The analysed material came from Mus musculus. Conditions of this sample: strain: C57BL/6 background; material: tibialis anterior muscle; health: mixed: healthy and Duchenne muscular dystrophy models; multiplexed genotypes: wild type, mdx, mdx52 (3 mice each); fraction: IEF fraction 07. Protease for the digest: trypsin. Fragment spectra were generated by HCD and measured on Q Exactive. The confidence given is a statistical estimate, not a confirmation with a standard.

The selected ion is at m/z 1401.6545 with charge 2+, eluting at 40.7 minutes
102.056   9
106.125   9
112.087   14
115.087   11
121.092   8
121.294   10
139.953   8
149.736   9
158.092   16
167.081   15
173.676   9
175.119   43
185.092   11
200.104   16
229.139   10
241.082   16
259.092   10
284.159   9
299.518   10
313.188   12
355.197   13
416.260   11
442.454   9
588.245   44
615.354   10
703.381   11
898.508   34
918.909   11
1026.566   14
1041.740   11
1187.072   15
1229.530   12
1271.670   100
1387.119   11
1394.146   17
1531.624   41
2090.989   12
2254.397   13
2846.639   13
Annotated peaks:
| m/z | ion |
|---|---|
| 1271.670 | y13+ |
| 588.245 | b4+ |
| 175.119 | y1+ |
| 1531.624 | b13+ |
| 898.508 | y9+ |
| 200.104 | internal AQ |
| 158.092 | y1-NH3+ |
| 241.082 | internal EE-H2O |
| 167.081 | internal PS-H2O |
| 112.087 | imm. R-NH3 |
| 1026.566 | y10+ |
| 355.197 | internal PSVA |
| 313.188 | internal AQL |
| 416.260 | y4+ |
| 185.092 | internal PS |
| 259.092 | internal EE |
| 615.354 | y6+ |
| 284.159 | internal PSV |
| 102.056 | imm. E |
Sequences that fit:
- (ac)-MEERPSETNSNVDSSAQPSVAQLAGR (confidence 90%)
PTMs: acetylation on the N-terminus
Molecular formula: C112H184N36O46S
Mass error: +2.1 ppm
Intensity explained: 67%
Bonds covered: 7 of 25
Residues whose order the peaks leave open: M1-R4, P5-D13, S14-A16, P18-V20, A21-Q22, L23-G25